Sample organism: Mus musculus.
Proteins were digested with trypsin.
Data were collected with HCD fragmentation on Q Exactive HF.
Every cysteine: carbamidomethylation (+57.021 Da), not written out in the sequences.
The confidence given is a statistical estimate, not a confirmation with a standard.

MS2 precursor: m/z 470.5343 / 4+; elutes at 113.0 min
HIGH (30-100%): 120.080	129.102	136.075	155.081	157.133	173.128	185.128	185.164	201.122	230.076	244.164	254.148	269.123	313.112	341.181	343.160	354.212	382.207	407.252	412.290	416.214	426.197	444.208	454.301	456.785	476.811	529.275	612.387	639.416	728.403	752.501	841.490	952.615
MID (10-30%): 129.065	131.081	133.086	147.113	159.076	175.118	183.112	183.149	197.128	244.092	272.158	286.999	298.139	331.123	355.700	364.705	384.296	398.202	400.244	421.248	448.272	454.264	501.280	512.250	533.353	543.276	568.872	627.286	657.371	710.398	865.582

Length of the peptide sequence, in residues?
19 residues long.

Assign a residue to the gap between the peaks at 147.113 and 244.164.
The step is 97.051; proline (P) has residue mass 97.053 and matches it.

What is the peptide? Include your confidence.
1. AGDSIVLSAISILGKPLPK (prob. 0.99)

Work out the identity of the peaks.
  129.065 b_2
  129.102 y_1-H2O
  147.113 y_1
  244.092 b_3
  244.164 y_2
  254.148 int. LSA-H2O
  272.158 int. LSA
  313.112 b_4-H2O
  331.123 b_4
  412.290 int. ILGK
  416.214 a_5
  426.197 b_5-H2O
  444.208 b_5
  454.301 y_4
  476.811 y_9^2+
  533.353 y_10^2+
  543.276 b_6
  568.872 y_11^2+
  612.387 y_12^2+
  639.416 y_6
  752.501 y_7
  865.582 y_8
  952.615 y_9

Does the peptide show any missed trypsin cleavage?
No.